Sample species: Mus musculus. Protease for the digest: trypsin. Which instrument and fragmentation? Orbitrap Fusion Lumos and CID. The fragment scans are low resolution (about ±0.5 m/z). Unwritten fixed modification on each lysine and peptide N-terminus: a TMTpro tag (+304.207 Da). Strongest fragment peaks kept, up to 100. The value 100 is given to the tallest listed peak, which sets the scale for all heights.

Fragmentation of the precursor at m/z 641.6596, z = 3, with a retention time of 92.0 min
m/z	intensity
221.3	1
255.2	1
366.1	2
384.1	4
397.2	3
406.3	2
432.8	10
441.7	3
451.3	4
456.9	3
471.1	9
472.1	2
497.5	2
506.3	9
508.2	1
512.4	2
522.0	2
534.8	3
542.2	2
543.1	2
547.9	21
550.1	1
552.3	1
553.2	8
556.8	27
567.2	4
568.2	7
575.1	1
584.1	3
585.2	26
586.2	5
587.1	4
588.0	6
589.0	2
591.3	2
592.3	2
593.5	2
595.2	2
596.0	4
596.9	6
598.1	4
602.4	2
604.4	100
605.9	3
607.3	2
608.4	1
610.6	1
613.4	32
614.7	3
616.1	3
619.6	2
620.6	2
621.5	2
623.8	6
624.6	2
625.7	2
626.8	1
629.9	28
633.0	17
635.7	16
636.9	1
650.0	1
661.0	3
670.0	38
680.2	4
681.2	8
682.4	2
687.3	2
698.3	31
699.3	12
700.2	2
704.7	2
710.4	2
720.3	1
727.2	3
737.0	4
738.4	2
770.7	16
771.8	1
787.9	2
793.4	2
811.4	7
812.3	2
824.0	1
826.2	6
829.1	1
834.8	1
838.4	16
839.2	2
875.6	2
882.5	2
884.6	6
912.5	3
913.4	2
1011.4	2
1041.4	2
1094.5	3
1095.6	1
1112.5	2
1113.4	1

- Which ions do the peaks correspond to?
  y(3) +EVH (384.1), y(4) +S (471.1), y(5) +N (585.2), y(6) +L (698.3), y(8) +TL (912.5), y(8)++ (456.9), y(11)++ +TAE (607.3), b(3) +EFE (710.4), b(5) +TA (882.5), b(6) +E (1011.4), b(6)++ (506.3), b(8)++ +TL (613.4), b(9)++ +L (670.0), b(11)++ +NS (770.7), y(5)-NH3 (568.2), y(6)-NH3 (681.2), b(8)-H2O++ (604.4), b(7)-H2O++ or y(10)-H2O++ (547.9), y(10)++ or b(7)++ (556.8), prec-H2O+++ (635.7), y(4) M+1 (472.1), y(5) M+1 (586.2), y(6) M+1 (699.3), y(8) M+1 (913.4)

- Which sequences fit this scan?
  EFETAETLLNSEVH
Match confidence: firm

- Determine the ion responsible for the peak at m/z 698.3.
  Peak at m/z 698.3, assigned y(6): the last 6 residues (LNSEVH), charge 1+.